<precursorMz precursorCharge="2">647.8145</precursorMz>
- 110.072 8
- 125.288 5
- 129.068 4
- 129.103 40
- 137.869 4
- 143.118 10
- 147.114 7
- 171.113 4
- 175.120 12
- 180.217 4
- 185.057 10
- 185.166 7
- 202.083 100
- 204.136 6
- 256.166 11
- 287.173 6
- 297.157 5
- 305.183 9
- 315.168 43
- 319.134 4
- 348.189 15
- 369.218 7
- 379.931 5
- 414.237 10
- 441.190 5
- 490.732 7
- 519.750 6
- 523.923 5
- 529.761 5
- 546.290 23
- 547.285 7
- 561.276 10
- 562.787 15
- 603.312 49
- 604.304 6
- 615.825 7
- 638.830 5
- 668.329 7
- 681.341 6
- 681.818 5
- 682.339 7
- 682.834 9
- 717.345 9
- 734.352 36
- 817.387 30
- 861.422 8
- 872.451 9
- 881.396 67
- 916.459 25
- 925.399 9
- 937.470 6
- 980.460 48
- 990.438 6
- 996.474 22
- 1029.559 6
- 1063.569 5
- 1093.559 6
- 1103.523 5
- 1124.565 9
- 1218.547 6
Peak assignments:
ion	m/z
y(1) +K	147.114
y(2) +G	204.136
y(4) +GS	348.189
y(6) +PT	546.290
y(7) +G	603.312
y(8) +M	734.352
y(9) +M(ox)	881.396
y(9)++	441.190
y(10) +V	980.460
y(10)++	490.732
y(11) +I	1093.559
y(11)++	547.285
y(12)++ +N	604.304
b(2) +SN	202.083
b(3) +I	315.168
b(4) +V	414.237
b(5) +M(ox)	561.276
y(1)-H2O	129.103
y(9)-CH4SO	817.387
y(10)-CH4SO	916.459
b(2)-NH3	185.057
b(3)-H2O	297.157
a(3)	287.173
What it could be:
  SNIVM(ox)MGPTGSGK (99%)
Backbone bonds with an ion: 10 of 12; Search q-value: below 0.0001; Source protein: ATP-dependent Clp protease ATP-binding subunit ClpX (clpX, A0A8S0WKL2); Position in protein: 110-122; Protein's organism: Acididesulfobacillus acetoxydans; Order taken from the database: P8-T9, G10-S11

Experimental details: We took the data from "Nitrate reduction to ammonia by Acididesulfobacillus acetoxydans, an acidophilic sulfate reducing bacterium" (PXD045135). Species of origin: Acididesulfobacillus acetoxydans. Sample details: strain: DSM 29876; material: cells; medium: anoxic basal medium with glycerol and yeast extract; time: mid-exponential phase; treatment: nitrate as electron acceptor (20 mM nitrate). Enzymatic digestion was performed using trypsin. These are HCD spectra acquired on Orbitrap Exploris 480.